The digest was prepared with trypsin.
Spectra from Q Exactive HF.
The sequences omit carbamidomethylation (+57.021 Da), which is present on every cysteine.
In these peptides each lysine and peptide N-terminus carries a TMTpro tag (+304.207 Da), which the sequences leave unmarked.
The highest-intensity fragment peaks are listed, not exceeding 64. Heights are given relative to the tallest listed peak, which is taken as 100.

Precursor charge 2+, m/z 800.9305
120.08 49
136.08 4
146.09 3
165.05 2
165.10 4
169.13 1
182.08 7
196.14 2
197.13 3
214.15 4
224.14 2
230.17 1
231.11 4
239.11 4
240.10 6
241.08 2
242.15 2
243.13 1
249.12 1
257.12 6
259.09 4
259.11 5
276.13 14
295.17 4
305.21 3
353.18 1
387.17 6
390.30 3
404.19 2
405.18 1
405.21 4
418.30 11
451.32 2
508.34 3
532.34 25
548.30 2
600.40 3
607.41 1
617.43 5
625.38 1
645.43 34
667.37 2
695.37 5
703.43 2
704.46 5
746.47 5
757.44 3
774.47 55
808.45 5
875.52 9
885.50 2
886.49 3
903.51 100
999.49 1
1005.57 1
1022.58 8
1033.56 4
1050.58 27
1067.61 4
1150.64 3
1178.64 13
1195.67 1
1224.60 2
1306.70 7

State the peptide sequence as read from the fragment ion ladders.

The precursor sits at m/z 800.9305 with charge 2+, so the neutral mass is 1599.846 Da.

Start at 1.007 (a proton) and follow the b series from the N-terminus:
b1 418.30: +417.29 = L/I with the terminal +304.21
b2 532.34: +114.04 = N
b3 645.43: +113.09 = L/I
b4 774.47: +129.04 = E
b5 903.51: +129.04 = E
b6 1050.58: +147.07 = F
b7 1178.64: +128.06 = Q
b8 1306.70: +128.06 = Q
The gap from the last b ion to the whole peptide (MH+, less water) is 276.14, which corresponds to a mass that would fit L/I + Y

The steps fix LNLEEFQQ<gap 276.14>, where a mass stands for residues that they leave open. Read L as L or I.

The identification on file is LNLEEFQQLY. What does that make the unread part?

276.14 Da is LY, whose residues add up to 276.147.
Total: 1599.847 Da calculated, 1599.846 Da from the precursor.

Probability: 99%
Assigned peaks: 120.08 = imm(F), 136.08 = imm(Y), 182.08 = y1, 214.15 = internal QL-CO, 241.08 = internal EE-H2O, 242.15 = internal QL, 243.13 = internal LE, 257.12 = internal QQ, 259.09 = internal EE, 276.13 = internal FQ, 295.17 = y2, 305.21 = tag ion, 387.17 = internal EFQ-H2O, 390.30 = a1, 404.19 = internal FQQ, 405.18 = internal EFQ, 405.21 = y3-H2O, 418.30 = b1, 532.34 = b2, 617.43 = a3, 645.43 = b3, 746.47 = a4, 757.44 = b4-NH3, 774.47 = b4, 875.52 = a5, 885.50 = b5-H2O, 886.49 = b5-NH3, 903.51 = b5, 1022.58 = a6, 1050.58 = b6, 1150.64 = a7, 1178.64 = b7, 1306.70 = b8